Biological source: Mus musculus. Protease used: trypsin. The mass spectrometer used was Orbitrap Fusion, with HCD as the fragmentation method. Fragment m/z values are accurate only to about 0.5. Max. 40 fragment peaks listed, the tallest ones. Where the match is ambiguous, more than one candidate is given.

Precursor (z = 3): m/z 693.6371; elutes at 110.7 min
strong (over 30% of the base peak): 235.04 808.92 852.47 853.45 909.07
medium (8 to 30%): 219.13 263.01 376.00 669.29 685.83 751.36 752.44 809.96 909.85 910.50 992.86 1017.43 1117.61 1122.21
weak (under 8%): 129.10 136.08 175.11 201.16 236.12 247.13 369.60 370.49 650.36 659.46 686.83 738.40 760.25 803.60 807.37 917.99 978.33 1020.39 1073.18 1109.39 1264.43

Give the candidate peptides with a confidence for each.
{"DFLSDMAMSEVDRFMER": 0.99}

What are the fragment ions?
175.11 = y1, 235.04 = a2, 263.01 = b2, 369.60 = y5²⁺, 376.00 = b3, 650.36 = y10²⁺, 685.83 = y11²⁺, 738.40 = y5, 751.36 = y12²⁺, 808.92 = y13²⁺, 852.47 = y14²⁺, 909.07 = y15²⁺, 1109.39 = b10-H2O

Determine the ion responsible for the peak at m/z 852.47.
The signal at m/z 852.47 is annotated y14²⁺: the last 14 residues (SDMAMSEVDRFMER), charge 2+.

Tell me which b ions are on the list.
b2 and b3.

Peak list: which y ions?
y1, y5, y10, y11, y12, y13, y14 and y15.